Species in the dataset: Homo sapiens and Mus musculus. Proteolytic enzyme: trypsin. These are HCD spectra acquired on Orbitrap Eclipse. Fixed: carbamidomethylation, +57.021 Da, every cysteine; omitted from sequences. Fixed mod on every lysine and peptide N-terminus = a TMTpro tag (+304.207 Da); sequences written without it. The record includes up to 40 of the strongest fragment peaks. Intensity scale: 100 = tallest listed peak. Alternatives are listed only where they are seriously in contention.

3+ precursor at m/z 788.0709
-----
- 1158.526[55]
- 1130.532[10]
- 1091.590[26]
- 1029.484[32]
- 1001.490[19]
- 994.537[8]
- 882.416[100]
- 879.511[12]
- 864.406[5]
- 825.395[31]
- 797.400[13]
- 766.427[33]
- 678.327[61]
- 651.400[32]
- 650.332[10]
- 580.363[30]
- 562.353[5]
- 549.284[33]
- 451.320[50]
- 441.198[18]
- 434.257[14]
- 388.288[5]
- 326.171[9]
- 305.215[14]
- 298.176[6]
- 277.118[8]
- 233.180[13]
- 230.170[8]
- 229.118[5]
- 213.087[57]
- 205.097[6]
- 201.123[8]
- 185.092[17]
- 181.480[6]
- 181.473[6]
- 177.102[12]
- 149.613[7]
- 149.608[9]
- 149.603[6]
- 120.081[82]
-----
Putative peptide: EDEFGFEIPDIDAEK (confidence 0.99)
Modified residues: only the fixed ones
Calculated mass: 2361.1873 Da
Bond coverage: 14 of 14
Specificity: one end was not made by the enzyme
Residues whose order the peaks leave open: none
Ions assigned:
imm(F)	120.08
internal-FG-CO	177.10
internal-PD-CO	185.09
internal-DI-CO	201.12
internal-FG	205.10
internal-PD	213.09
internal-DI	229.12
internal-EF	277.12
intact tag	305.22
internal-IPD	326.17
b1	434.26
internal-PDID	441.20
y1	451.32
b2	549.28
y2-H2O	562.35
y2	580.36
a3	650.33
y3	651.40
b3	678.33
y4	766.43
a4	797.40
b4	825.40
b5-H2O	864.41
y5	879.51
b5	882.42
y6	994.54
a6	1001.49
b6	1029.48
y7	1091.59
a7	1130.53
b7	1158.53